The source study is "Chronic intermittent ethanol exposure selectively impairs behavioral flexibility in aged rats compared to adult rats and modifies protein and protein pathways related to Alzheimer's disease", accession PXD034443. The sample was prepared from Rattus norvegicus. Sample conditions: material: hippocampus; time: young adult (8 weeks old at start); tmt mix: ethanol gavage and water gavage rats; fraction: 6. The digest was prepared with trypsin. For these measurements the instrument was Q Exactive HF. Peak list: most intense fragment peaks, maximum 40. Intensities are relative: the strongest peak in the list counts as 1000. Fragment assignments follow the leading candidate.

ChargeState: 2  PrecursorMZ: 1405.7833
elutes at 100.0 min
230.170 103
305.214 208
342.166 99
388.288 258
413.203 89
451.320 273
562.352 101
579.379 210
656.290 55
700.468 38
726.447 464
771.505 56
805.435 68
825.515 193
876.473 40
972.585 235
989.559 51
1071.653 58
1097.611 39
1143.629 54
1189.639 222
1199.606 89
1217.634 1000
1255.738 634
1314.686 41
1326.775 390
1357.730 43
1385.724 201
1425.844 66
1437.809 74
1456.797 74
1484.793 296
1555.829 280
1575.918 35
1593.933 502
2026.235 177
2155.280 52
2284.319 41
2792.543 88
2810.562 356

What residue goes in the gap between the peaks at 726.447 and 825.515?
Gap of 99.068 observed, consistent with residue mass 99.068 for valine (V).

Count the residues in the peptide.
Number of residues: 20.

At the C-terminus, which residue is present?
Lysine, K.

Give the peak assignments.
intact tag at 305.214; b3 at 342.166; b4 at 413.203; y1 at 451.320; y2-17 at 562.352; y2 at 579.379; b6 at 656.290; internal-K(+304.21)PAV at 700.468; y3 at 726.447; internal-NEEK(+304.21) at 805.435; y4 at 825.515; y5 at 972.585; y6 at 1071.653; a8 at 1189.639; b8 at 1217.634; y8 at 1255.738; b9 at 1314.686; y9 at 1326.775; a10 at 1357.730; b10 at 1385.724; y10 at 1425.844; a11 at 1456.797; b11 at 1484.793; b12 at 1555.829; y12-18 at 1575.918; y12 at 1593.933; y13 at 2026.235; y14 at 2155.280; y15 at 2284.319; precursor at 2810.562

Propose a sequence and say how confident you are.
(+42.01)-ADLANEEK(+304.21)PAVAPSVFVFQK(+304.21)
P(correct): 0.99
Other contenders: n/a